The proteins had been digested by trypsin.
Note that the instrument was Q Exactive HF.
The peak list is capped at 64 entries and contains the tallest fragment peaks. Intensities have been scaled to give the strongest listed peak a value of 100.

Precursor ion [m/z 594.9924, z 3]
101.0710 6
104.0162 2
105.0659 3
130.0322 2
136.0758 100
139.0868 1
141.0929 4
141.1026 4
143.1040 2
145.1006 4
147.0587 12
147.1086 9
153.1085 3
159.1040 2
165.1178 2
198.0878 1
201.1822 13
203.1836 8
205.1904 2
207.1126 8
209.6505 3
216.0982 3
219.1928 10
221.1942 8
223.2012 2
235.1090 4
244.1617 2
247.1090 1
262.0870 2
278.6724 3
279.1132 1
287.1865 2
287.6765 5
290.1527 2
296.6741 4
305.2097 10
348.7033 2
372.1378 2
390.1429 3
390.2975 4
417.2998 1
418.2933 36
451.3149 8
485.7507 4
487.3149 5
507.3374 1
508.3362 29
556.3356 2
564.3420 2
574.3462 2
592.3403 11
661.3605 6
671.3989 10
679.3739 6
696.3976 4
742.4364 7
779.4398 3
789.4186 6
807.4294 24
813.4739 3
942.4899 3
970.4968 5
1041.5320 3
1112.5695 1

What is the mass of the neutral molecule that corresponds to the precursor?
With 1.00728 as the proton mass, (m/z − 1.00728) × 3 = 1781.955 Da.

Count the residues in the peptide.
The peptide is 10 residues long.

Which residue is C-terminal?
That is lysine (K).

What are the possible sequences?
  [+304.2054]-IC[+71.0371]SQYAAYGK[+304.2054], highly likely, 90%

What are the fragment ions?
ion	m/z
y1	451.31
y2	508.34
y3	671.40
y4	742.44
y5	813.47
b1	418.29
b2	592.34
b3	679.37
b4	807.43
b5	970.50
b6	1041.53
b7	1112.57
b3-18	661.36
b4-18	789.42
a1	390.30
a2	564.34
a4	779.44
int. SQ-18	198.09
int. YA-28	207.11
int. SQ	216.10
int. YA	235.11
int. C[+71.0371]SQ	390.14
immonium Q	101.07
immonium Y	136.08
intact tag	305.21

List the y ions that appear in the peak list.
y1, y2, y3, y4 and y5.

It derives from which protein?
Vitamin D-binding protein (GC, Q3MHN5, Bos taurus), residues 219 to 228; the same sequence is also encoded elsewhere (other genes: 1).

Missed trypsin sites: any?
Missed cleavages: none.